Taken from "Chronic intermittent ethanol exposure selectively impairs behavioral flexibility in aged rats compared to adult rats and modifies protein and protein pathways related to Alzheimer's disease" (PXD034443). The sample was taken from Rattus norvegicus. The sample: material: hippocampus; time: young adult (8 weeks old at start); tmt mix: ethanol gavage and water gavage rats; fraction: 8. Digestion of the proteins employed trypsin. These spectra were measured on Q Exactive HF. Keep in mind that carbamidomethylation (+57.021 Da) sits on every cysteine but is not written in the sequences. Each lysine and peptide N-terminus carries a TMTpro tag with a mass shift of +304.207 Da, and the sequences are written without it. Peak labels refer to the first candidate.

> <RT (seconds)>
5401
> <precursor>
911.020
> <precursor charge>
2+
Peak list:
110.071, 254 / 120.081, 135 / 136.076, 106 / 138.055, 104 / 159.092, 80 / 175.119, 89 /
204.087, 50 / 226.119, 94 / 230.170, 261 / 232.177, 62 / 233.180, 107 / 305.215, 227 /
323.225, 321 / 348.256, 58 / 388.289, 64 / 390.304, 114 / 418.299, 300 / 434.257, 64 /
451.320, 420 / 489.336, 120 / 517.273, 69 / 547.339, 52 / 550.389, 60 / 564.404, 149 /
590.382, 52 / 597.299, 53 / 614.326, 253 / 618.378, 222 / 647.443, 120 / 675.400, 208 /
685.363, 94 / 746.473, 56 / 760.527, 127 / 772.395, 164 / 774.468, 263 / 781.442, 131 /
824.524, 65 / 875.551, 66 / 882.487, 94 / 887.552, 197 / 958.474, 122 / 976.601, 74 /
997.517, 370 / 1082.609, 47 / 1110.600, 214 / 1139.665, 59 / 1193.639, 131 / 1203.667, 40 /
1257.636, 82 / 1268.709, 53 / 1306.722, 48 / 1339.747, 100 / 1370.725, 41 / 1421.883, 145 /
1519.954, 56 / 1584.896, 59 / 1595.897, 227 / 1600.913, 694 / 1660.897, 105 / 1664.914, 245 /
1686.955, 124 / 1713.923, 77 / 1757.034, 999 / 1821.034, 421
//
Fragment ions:
m/z 1821.034: parent
m/z 451.320: y1
m/z 997.517: b6
m/z 418.299: b1
m/z 305.215: whole tag
m/z 618.378: b3
m/z 1110.600: b7
m/z 564.404: y2
m/z 781.442: b4
m/z 1193.639: b8-CH4SO
m/z 760.527: y4-CH4SO
m/z 489.336: b2
m/z 647.443: y3-CH4SO
m/z 390.304: a1
m/z 136.076: immonium Y
m/z 1339.747: y9-CH4SO
m/z 882.487: b5
m/z 1257.636: b8
m/z 976.601: y6-CH4SO
m/z 875.551: y5-CH4SO
m/z 824.524: y4
m/z 1139.665: y7-CH4SO
m/z 1268.709: y8-CH4SO
m/z 590.382: a3
m/z 1306.722: b9-CH4SO
m/z 1082.609: a7
m/z 1370.725: b9
m/z 1203.667: y7
Rank 1: LAEYTDLM[Oxidation]LK
Est. probability: 99%
PTMs: oxidation on M8; Theoretical neutral mass: 1820.0251 Da; Explained intensity: 40%; Bonds covered: 9 of 9; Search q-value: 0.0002; From protein: Calbindin (Calb1, P07171); Species: Rattus norvegicus; Order not shown by the fragments: none